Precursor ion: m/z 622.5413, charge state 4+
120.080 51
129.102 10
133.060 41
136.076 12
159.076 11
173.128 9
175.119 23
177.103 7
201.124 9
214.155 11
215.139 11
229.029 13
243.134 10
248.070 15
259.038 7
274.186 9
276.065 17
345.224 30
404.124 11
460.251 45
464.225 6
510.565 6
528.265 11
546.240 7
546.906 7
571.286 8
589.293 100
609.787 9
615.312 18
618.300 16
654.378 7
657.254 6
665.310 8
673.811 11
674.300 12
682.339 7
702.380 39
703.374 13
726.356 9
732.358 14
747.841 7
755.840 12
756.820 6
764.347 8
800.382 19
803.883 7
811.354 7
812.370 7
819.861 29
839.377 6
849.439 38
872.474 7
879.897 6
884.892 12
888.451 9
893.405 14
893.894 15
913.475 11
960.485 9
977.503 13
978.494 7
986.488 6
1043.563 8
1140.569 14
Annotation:
mz,ion
175.12,y1
274.19,y2
345.22,y3
460.25,y4
589.29,y5
702.38,y6
849.44,y7
977.50,y8
1140.57,y9
276.07,b2
404.12,b3
674.30,b11^2
755.84,b12^2
819.86,b13^2
546.91,b13^3
893.41,b14^2
571.29,y5-H2O
960.49,y8-NH3
811.35,b13-NH3^2
884.89,b14-NH3^2
248.07,a2
215.14,internal LE-CO
243.13,internal LE
120.08,immonium F
136.08,immonium Y
Rank 1: DC(cam)QLNAHKDHQYQFLEDAVR 99%
Elemental formula: C106H159N33O35S
Share of listed intensity explained: 58%
Cleavages seen: 11 of 19
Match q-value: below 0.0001

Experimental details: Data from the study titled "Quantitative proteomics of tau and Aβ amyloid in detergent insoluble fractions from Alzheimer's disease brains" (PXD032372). In terms of species, the sample is from Homo sapiens. Sample conditions: material: frontal cortex; clinical group: Alzheimer's disease. Proteins were digested with trypsin. Setup: Orbitrap Eclipse, HCD.